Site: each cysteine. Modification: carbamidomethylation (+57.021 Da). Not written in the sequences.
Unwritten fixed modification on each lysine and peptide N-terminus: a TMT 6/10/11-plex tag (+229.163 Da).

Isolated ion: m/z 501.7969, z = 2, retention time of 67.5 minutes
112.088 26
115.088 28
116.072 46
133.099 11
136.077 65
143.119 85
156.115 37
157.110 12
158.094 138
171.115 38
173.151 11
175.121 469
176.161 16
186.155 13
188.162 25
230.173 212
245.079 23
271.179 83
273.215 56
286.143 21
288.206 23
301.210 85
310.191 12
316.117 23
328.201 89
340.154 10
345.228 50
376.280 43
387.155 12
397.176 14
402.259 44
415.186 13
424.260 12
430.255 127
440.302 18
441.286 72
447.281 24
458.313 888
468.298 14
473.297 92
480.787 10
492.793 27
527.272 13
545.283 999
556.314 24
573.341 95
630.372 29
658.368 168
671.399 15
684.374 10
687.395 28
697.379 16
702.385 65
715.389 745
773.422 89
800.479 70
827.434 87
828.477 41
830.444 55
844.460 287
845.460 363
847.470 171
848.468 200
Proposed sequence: AEDLGIR
P(correct): 50%
Other candidates: AEDLGLR (prob. 50%)
Precursor neutral mass: 1001.579 Da
Annotation (best match): [(545.283, "b3"), (458.313, "y4"), (715.389, "b5"), (175.121, "y1"), (230.173, "cleaved tag"), (658.368, "b4"), (158.094, "y1-NH3"), (430.255, "b2"), (573.341, "y5"), (328.201, "y3-NH3"), (301.210, "b1"), (143.119, "internal LG-CO"), (271.179, "y2-NH3"), (441.286, "y4-NH3"), (800.479, "a6"), (702.385, "y6"), (273.215, "a1"), (345.228, "y3"), (402.259, "a2"), (828.477, "b6"), (171.115, "internal LG"), (630.372, "a4"), (687.395, "a5"), (492.793, "p-H2O++"), (112.088, "R-NH3 immonium"), (556.314, "y5-NH3"), (288.206, "y2"), (245.079, "internal ED"), (286.143, "internal DLG"), (440.302, "y4-H2O"), (697.379, "b5-H2O"), (527.272, "b3-H2O"), (415.186, "internal EDLG"), (157.110, "y1-H2O"), (684.374, "y6-H2O")]

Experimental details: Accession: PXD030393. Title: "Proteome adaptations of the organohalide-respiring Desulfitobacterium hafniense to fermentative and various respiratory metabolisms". Species: Desulfitobacterium hafniense DCB-2. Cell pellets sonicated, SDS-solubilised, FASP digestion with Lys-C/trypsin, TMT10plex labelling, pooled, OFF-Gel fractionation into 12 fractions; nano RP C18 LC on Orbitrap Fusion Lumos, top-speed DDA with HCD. Sample conditions: strain: DCB-2; material: cells; extract: OFF-Gel peptide fraction; fraction: 01. The protein sample was treated with trypsin for digestion. Instrument: Orbitrap Fusion Lumos, HCD.